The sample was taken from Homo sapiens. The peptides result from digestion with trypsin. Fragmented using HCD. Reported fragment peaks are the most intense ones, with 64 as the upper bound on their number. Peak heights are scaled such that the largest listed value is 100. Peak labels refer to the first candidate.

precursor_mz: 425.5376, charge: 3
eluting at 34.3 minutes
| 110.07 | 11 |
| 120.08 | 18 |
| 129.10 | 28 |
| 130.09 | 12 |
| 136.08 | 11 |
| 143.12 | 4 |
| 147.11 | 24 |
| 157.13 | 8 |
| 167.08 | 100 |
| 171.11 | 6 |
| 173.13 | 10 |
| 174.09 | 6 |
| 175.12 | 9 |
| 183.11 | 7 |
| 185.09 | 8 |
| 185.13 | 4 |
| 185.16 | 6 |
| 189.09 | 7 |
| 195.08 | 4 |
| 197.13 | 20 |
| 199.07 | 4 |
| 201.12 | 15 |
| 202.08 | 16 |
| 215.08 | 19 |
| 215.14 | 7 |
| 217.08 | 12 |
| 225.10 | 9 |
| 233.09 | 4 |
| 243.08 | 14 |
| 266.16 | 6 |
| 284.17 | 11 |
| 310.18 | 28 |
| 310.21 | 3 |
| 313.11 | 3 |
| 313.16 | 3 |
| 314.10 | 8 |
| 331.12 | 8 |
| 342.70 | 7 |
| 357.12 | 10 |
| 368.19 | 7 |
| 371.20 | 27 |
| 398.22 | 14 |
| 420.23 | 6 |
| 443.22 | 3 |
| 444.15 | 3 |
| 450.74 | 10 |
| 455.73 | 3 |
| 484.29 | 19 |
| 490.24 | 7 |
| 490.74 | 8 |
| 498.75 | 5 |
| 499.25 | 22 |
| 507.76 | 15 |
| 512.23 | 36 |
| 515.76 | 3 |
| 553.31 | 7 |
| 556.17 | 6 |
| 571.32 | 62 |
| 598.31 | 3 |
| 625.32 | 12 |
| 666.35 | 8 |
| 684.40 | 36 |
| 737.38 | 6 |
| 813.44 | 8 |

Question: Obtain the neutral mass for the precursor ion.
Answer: 1273.591 Da [(m/z − 1.00728) × 3].

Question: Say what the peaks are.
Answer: 110.07 [H immonium], 129.10 [y1-18], 130.09 [y1-17], 147.11 [y1], 233.09 [a2], 243.08 [b2-18], 266.16 [y2-18], 284.17 [y2], 313.11 [int(NSE-18)], 331.12 [int(NSE)], 342.70 [y6^2], 357.12 [b3-18], 371.20 [y3], 398.22 [y7-18^2], 444.15 [b4-18], 450.74 [y8^2], 484.29 [y4], 498.75 [y9-18^2], 499.25 [y9-17^2], 507.76 [y9^2], 553.31 [y5-18], 571.32 [y5], 684.40 [y6], 813.44 [y7]

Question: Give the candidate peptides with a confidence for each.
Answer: EMNSELSLSHK - 99%